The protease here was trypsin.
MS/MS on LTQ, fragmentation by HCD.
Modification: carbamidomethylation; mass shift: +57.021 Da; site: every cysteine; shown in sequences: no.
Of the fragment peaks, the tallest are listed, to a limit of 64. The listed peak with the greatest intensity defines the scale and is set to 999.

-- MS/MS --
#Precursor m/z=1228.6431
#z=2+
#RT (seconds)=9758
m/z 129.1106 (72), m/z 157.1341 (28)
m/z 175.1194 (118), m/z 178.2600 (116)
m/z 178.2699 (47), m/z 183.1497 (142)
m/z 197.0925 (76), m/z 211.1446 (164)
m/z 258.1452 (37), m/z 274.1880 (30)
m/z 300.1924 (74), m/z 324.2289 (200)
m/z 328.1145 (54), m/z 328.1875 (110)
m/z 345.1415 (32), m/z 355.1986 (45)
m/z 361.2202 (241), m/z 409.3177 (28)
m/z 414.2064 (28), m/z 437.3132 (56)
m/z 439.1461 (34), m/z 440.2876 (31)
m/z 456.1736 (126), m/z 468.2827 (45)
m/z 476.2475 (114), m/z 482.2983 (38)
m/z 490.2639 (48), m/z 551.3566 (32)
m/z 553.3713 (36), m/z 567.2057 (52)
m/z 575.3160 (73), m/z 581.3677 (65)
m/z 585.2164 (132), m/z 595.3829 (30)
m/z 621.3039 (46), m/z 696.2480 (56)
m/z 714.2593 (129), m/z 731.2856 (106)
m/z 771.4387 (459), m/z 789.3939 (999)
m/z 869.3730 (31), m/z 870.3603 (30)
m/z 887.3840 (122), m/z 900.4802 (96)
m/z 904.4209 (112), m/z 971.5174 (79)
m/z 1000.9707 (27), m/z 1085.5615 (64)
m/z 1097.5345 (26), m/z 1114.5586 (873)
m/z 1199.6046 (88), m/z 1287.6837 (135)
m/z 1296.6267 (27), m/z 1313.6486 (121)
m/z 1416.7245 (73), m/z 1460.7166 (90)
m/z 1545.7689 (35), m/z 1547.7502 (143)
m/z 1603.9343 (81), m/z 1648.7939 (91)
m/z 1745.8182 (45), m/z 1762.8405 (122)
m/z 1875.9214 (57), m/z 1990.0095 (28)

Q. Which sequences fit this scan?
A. TGVPILLNTSFNNNAEPVVDSVR (confidence 0.99)

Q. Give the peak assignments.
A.
  175.12 y1
  274.19 y2
  361.22 y3
  476.25 y4
  575.32 y5
  771.44 y7
  900.48 y8
  971.52 y9
  1085.56 y10
  1199.60 y11
  1313.65 y12
  1460.72 y13
  1547.75 y14
  1648.79 y15
  1762.84 y16
  1875.92 y17
  258.15 b3
  355.20 b4
  468.28 b5
  581.37 b6
  1296.63 y12-NH3
  1745.82 y16-NH3
  440.29 a5
  553.37 a6
  324.23 int. PIL
  437.31 int. PILL
  551.36 int. PILLN